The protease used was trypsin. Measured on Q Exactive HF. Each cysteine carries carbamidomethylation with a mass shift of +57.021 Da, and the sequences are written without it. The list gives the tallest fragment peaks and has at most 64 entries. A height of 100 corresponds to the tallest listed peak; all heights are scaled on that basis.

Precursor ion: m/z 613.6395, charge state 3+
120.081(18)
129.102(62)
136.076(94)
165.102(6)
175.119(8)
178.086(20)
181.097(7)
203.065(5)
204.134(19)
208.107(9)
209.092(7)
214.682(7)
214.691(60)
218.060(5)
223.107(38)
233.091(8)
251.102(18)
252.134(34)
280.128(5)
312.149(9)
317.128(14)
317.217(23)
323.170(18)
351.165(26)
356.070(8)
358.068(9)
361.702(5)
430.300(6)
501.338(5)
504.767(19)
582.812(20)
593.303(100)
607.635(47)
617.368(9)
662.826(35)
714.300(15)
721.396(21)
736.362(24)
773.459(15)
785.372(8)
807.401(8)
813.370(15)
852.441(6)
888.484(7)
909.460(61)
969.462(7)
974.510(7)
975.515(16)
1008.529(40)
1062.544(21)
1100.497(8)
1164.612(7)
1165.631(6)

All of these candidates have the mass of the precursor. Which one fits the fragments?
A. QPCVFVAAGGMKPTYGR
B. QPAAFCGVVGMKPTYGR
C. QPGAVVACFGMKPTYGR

QPAAFCGVVGMKPTYGR, choice B.

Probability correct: 99%
Peak assignments: {"120.081": "imm(F)", "136.076": "imm(Y)", "175.119": "y1", "208.107": "b2-H2O", "209.092": "b2-NH3", "218.060": "int CG", "280.128": "b3-NH3", "317.128": "int CGV", "351.165": "b4-NH3", "504.767": "y9^2", "582.812": "y11^2", "593.303": "y5", "607.635": "precursor-H2O^3", "662.826": "y12^2", "714.300": "b7-H2O", "721.396": "y6", "736.362": "y13^2", "807.401": "y15^2", "813.370": "b8-H2O", "852.441": "y7", "909.460": "y8", "969.462": "b10-H2O", "1008.529": "y9", "1100.497": "b11-H2O", "1164.612": "y11"}